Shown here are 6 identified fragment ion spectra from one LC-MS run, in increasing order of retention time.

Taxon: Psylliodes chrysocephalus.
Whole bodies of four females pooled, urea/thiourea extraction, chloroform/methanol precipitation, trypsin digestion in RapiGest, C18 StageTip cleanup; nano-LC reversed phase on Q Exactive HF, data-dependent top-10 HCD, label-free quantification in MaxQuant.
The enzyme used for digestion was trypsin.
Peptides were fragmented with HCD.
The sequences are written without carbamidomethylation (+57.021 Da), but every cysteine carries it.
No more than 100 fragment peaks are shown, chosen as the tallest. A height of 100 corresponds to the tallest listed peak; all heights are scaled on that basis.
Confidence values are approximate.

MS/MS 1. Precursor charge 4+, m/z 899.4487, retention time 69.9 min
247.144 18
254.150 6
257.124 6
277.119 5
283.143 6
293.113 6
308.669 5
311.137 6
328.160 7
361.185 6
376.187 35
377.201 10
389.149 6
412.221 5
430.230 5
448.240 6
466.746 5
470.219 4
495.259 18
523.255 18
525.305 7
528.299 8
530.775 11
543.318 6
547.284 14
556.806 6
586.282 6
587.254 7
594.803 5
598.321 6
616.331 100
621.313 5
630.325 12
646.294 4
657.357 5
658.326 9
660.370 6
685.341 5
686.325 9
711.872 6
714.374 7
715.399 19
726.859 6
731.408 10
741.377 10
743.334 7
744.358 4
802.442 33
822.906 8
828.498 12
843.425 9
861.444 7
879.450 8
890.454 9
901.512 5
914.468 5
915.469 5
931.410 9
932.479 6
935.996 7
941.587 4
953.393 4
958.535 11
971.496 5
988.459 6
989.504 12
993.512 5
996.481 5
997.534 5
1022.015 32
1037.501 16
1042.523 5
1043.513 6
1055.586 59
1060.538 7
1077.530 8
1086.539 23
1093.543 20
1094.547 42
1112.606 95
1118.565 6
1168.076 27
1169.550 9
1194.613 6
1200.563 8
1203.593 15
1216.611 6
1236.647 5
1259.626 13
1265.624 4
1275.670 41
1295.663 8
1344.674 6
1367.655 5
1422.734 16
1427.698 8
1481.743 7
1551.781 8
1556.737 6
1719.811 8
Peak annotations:
| m/z | ion |
|---|---|
| 616.33 | y6+ |
| 1022.02 | y18++ |
| 1168.08 | y20++ |
| 1086.54 | y19++ |
| 715.40 | y7+ |
| 1203.59 | y21++ |
| 1259.63 | b14+ |
| 828.50 | y8+ |
| 989.50 | b11+ |
| 377.20 | y3+ |
| 741.38 | y13++ |
| 843.43 | b9-H2O+ |
| 822.91 | y14++ |
| 1077.53 | y19-H2O++ |
| 879.45 | y15++ |
| 328.16 | int. AGAQ |
| 861.44 | b9+ |
| 1060.54 | b12+ |
| 1481.74 | y13+ |
| 714.37 | b8+ |
| 936.00 | y16++ |
| 525.31 | b6-H2O+ |
| 1344.67 | y12+ |
| 448.24 | y4+ |
| 1216.61 | y11+ |
| 598.32 | y6-H2O+ |
| 389.15 | int. CDI |
| 254.15 | b3-H2O+ |
| 932.48 | b10+ |
| 543.32 | b6+ |
| 1043.51 | b12-NH3+ |
| 257.12 | int. GAQ |
| 430.23 | b5+ |
| 971.50 | b11-H2O+ |
| 412.22 | b5-H2O+ |
| 308.67 | y6++ |
| 657.36 | b7+ |
| 915.47 | b10-NH3+ |
| 993.51 | y17++ |
| 914.47 | b10-H2O+ |
| 1042.52 | b12-H2O+ |
Match: VTAGTINGFAGAQAYEGDLLYHQCDILVPAATEK isolated at M+1
Probability: 99%
PTMs: only the fixed ones
Calculated mass: 3592.7508 Da
Share of listed intensity explained: 39%
Source protein: glutamate dehydrogenase [NAD(P)(+)] (PSYICH_LOCUS13718, A0A9P0D849)
Species: Psylliodes chrysocephalus

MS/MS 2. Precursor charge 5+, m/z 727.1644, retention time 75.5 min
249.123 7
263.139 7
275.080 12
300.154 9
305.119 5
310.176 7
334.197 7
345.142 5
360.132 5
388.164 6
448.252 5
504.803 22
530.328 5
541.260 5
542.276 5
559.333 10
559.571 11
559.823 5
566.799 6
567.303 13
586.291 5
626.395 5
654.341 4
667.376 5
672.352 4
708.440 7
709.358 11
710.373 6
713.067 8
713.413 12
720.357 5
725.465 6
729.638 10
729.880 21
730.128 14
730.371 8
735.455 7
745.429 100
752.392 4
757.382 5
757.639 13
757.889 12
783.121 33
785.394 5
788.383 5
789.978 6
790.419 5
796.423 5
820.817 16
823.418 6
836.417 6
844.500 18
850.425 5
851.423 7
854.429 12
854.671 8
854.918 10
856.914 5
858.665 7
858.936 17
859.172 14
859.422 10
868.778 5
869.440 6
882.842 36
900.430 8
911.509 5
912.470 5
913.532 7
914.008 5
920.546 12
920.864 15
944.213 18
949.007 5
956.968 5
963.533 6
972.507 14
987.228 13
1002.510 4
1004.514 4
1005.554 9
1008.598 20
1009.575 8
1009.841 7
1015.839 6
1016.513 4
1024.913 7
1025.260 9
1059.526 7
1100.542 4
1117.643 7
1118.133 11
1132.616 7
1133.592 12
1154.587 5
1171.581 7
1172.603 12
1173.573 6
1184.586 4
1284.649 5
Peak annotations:
| m/z | ion |
|---|---|
| 972.51 | y25+++ |
| 709.36 | y18+++ |
| 900.43 | y15++ |
| 334.20 | y5++ |
| 851.42 | b15-NH3++ |
| 788.38 | y13++ |
| 785.39 | y20+++ |
| 856.91 | y14++ |
| 530.33 | y4+ |
| 868.78 | y22+++ |
| 448.25 | y7++ |
| 796.42 | y6+ |
| 360.13 | b3+ |
| 956.97 | y16++ |
| 1184.59 | y10+ |
Match: AQCNIEPTLHLLDNVISHYEVSSDVEHIIER isolated at M+1
Probability: 85%
PTMs: only the fixed ones
Calculated mass: 3629.7784 Da
Share of listed intensity explained: 10%
Source protein: Exocyst complex component 7 (PSYICH_LOCUS8887, A0A9P0CXV9)
Species: Psylliodes chrysocephalus

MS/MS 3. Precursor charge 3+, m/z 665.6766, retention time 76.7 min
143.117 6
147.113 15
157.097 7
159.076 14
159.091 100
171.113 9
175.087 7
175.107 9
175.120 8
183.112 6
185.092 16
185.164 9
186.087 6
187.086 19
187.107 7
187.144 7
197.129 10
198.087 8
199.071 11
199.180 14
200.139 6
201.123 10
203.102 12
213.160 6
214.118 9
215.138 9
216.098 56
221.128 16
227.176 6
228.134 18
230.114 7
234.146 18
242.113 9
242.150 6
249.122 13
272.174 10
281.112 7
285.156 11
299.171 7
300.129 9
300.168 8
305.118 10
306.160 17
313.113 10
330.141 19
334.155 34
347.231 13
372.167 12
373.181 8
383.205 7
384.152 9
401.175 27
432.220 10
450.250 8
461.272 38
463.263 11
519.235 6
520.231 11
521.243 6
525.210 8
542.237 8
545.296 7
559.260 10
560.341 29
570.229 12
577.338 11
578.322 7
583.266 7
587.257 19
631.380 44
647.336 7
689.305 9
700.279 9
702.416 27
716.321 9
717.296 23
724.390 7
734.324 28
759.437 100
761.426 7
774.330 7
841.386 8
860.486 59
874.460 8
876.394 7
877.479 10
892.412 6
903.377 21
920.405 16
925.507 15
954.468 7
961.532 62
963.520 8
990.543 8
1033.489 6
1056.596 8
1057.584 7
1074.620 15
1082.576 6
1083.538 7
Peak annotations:
| m/z | ion |
|---|---|
| 159.09 | imm W |
| 759.44 | y8+ |
| 961.53 | y10+ |
| 860.49 | y9+ |
| 216.10 | b2+ |
| 631.38 | y6+ |
| 461.27 | y4+ |
| 334.16 | int. WF |
| 560.34 | y5+ |
| 734.32 | b6+ |
| 401.18 | b4+ |
| 702.42 | y7+ |
| 717.30 | b6-NH3+ |
| 903.38 | b7-NH3+ |
| 330.14 | b3+ |
| 587.26 | b5+ |
| 234.15 | y2+ |
| 228.13 | int. NL |
| 306.16 | int. WF-CO |
| 185.09 | int. TT-H2O |
| 920.41 | b7+ |
| 1074.62 | y11+ |
| 147.11 | y1+ |
| 159.08 | int. TG |
| 347.23 | y3+ |
| 372.17 | int. NAW |
| 570.23 | b5-NH3+ |
| 203.10 | int. TT |
| 520.23 | int. WFW |
| 199.07 | b2-NH3+ |
| 285.16 | int. AVN |
| 197.13 | int. LT-H2O |
| 313.11 | b3-NH3+ |
| 201.12 | int. LS |
| 559.26 | a5+ |
| 215.14 | int. LT |
| 300.13 | int. NNA |
| 171.11 | int. AV |
| 716.32 | b6-H2O+ |
| 214.12 | int. VN |
| 175.11 | int. TT-CO |
| 384.15 | b4-NH3+ |
| 1056.60 | y11-H2O+ |
| 198.09 | b2-H2O+ |
| 373.18 | a4+ |
| 299.17 | int. GAAV |
| 230.11 | int. TGA |
| 1057.58 | y11-NH3+ |
| 187.14 | int. LT-CO |
| 200.14 | int. NL-CO |
| 892.41 | a7+ |
| 242.15 | int. AAV |
| 183.11 | int. LS-H2O |
| 186.09 | int. NA |
| 1033.49 | b8+ |
| 519.24 | int. NAWF |
| 143.12 | int. AV-CO |
Match: TNNAWFWLTTGAAVNLSK isolated at M+1
Probability: 99%
PTMs: none
Calculated mass: 1993.0058 Da
Share of listed intensity explained: 75%
Source protein: C-type lectin domain-containing protein (PSYICH_LOCUS7453, A0A9P0CV82)
Species: Psylliodes chrysocephalus

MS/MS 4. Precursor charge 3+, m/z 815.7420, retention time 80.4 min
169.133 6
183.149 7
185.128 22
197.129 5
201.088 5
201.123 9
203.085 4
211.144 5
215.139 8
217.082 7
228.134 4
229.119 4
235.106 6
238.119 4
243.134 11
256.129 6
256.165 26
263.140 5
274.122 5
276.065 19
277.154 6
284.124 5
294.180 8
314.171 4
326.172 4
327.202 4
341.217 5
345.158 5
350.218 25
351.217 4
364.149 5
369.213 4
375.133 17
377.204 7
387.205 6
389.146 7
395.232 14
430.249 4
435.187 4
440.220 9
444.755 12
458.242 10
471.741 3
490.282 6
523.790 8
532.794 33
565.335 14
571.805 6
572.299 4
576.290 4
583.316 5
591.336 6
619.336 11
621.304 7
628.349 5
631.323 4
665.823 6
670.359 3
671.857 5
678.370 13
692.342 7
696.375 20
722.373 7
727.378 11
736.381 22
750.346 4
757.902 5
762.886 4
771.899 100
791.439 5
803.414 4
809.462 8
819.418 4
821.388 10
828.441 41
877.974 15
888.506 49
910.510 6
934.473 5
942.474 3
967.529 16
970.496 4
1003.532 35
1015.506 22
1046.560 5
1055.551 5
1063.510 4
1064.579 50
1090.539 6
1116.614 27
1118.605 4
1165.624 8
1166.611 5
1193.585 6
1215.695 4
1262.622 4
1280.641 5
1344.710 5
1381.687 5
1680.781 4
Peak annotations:
| m/z | ion |
|---|---|
| 1064.58 | y10+ |
| 532.79 | y10++ |
| 256.17 | b3+ |
| 185.13 | b2+ |
| 696.38 | y6+ |
| 967.53 | y9+ |
| 565.34 | y5+ |
| 395.23 | y3+ |
| 678.37 | y6-H2O+ |
| 458.24 | b5+ |
| 821.39 | b8+ |
| 809.46 | y7+ |
| 523.79 | y10-H2O++ |
| 294.18 | y2+ |
| 1165.62 | y11+ |
| 621.30 | b6+ |
| 692.34 | b7+ |
| 910.51 | y8+ |
| 387.21 | b4+ |
| 277.15 | y2-NH3+ |
| 256.13 | int. TPG |
| 583.32 | y11++ |
| 934.47 | b9+ |
| 364.15 | int. YAE |
| 791.44 | y7-H2O+ |
| 1381.69 | y13+ |
| 1280.64 | y12+ |
| 1046.56 | y10-H2O+ |
| 274.12 | int. AMA |
| 238.12 | int. TPG-H2O |
| 430.25 | a5+ |
| 803.41 | y15-H2O++ |
| 314.17 | int. AEL |
| 435.19 | int. AYAE |
| 1063.51 | b10+ |
| 369.21 | int. PGTI |
Match: ALAMAYAELETDTPGTIMGITFK isolated at M+1
Probability: 99%
PTMs: none
Calculated mass: 2443.2015 Da
Share of listed intensity explained: 35%
Source protein: DnaJ homolog l(2)tid, mitochondrial (PSYICH_LOCUS7372, A0A9P0CVP0)
Species: Psylliodes chrysocephalus

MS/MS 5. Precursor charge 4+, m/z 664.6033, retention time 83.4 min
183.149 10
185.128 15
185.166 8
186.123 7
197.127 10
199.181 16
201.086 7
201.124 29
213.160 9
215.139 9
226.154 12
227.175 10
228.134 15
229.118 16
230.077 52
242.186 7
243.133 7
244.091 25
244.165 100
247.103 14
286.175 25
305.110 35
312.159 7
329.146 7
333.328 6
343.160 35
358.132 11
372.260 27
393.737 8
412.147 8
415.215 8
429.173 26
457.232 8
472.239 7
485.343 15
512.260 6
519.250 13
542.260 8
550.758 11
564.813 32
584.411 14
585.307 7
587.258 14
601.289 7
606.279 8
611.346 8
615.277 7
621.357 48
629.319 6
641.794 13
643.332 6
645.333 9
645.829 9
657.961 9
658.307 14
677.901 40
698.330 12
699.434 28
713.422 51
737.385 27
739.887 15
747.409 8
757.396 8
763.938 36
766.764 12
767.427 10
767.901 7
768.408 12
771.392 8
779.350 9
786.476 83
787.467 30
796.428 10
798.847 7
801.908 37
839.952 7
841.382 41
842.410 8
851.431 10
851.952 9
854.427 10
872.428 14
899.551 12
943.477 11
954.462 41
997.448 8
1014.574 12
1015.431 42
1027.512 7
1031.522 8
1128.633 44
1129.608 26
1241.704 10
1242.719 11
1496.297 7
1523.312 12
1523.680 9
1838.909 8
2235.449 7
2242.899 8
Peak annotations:
| m/z | ion |
|---|---|
| 244.17 | y2+ |
| 786.48 | y7+ |
| 230.08 | b3+ |
| 713.42 | y13++ |
| 621.36 | y11++ |
| 1128.63 | y10+ |
| 1015.43 | b10+ |
| 677.90 | y12++ |
| 763.94 | y14++ |
| 343.16 | int. LND |
| 564.81 | y10++ |
| 201.12 | int. LS |
| 699.43 | y6+ |
| 372.26 | y3+ |
| 429.17 | b5+ |
| 244.09 | int. DQ |
| 286.18 | int. LTA |
| 199.18 | int. LL-CO |
| 229.12 | int. ID |
| 485.34 | y4+ |
| 228.13 | int. LN |
| 185.13 | int. AI |
| 584.41 | y5+ |
| 641.79 | b13-H2O++ |
| 226.15 | y2-H2O+ |
| 1014.57 | y9+ |
| 899.55 | y8+ |
| 698.33 | b14-H2O++ |
| 358.13 | b4+ |
| 227.18 | int. LL |
| 197.13 | int. LT-H2O |
| 1241.70 | y11+ |
| 215.14 | int. LT |
| 213.16 | int. VL |
| 606.28 | b12-H2O++ |
| 542.26 | b6+ |
| 185.17 | int. VL-CO |
| 393.74 | y7++ |
| 412.15 | b5-NH3+ |
| 415.22 | int. LSDV |
| 472.24 | int. IDKD |
| 615.28 | b12++ |
| 242.19 | int. LK |
Match: GGDQAIDKDDLTALLNDLSDVLKPK isolated at M+1
Probability: 99%
PTMs: none
Calculated mass: 2653.3810 Da
Share of listed intensity explained: 59%
Source protein: Chitinase II/V-like catalytic domain-containing protein (PSYICH_LOCUS5929, A0A9P0GBD7)
Species: Psylliodes chrysocephalus

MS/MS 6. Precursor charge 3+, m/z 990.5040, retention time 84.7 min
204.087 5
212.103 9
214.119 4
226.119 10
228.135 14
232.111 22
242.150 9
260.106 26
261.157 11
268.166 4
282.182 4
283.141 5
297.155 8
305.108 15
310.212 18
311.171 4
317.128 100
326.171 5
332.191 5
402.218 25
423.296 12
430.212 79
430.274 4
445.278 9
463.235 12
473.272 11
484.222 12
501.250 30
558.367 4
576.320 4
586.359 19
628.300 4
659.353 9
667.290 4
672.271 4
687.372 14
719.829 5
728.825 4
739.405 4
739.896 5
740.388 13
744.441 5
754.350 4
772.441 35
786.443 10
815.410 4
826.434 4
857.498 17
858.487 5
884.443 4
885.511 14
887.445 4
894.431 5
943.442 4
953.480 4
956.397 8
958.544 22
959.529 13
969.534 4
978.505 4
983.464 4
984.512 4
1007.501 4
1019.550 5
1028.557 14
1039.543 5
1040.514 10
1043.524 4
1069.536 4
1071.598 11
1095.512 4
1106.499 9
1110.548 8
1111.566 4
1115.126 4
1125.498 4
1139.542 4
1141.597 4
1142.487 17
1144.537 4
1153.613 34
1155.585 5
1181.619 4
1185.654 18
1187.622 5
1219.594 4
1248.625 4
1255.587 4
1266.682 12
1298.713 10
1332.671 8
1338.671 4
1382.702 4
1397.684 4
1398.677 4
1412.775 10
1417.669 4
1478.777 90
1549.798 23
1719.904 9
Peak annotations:
| m/z | ion |
|---|---|
| 958.54 | y9+ |
| 1185.65 | y11+ |
| 1142.49 | b10+ |
| 857.50 | y8+ |
| 687.37 | y6+ |
| 261.16 | y2+ |
| 1071.60 | y10+ |
| 1412.78 | y13+ |
| 786.44 | y7+ |
| 212.10 | b2+ |
| 445.28 | y4+ |
| 956.40 | b9+ |
| 332.19 | y3+ |
| 1255.59 | b11+ |
Match: NPGCELDLGWLNSVNINLTAVNQLANK isolated at M+2
Probability: 85%
PTMs: only the fixed ones
Calculated mass: 2966.4920 Da
Share of listed intensity explained: 15%
Source protein: Deoxyribose-phosphate aldolase (PSYICH_LOCUS5729, A0A9P0G7C3)
Species: Psylliodes chrysocephalus